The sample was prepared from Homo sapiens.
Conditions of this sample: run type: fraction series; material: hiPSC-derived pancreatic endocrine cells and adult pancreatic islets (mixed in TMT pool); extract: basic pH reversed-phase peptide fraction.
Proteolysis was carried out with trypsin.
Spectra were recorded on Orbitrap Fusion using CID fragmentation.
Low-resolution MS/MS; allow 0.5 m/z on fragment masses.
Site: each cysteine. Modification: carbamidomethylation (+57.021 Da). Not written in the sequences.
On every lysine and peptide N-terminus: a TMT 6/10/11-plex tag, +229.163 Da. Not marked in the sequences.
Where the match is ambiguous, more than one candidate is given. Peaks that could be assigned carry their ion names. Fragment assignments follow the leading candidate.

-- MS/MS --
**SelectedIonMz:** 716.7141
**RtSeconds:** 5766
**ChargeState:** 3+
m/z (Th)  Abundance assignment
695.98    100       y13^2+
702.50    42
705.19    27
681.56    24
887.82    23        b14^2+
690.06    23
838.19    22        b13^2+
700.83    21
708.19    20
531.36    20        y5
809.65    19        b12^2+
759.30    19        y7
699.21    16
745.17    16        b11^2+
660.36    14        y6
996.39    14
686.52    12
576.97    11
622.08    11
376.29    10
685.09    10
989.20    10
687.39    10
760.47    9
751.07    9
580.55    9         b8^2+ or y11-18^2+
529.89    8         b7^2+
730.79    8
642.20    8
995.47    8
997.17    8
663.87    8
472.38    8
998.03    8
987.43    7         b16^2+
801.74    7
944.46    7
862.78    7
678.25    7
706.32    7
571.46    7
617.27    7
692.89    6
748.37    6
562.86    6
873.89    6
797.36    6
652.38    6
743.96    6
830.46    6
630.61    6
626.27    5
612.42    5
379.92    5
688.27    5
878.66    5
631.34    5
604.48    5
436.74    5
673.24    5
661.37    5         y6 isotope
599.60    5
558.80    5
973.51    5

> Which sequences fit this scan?
WRGENVSTTEVEGVLSR
Confidence: confident

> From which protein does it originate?
Long-chain fatty acid transport protein 1 (SLC27A1, Q6PCB7), residues 514 to 530.

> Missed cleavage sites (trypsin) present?
The missed-cleavage count is 1, with no cut after R2.

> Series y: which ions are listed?
y5, y6, y7 and y13.

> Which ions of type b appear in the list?
b7, b11, b12, b13, b14 and b16.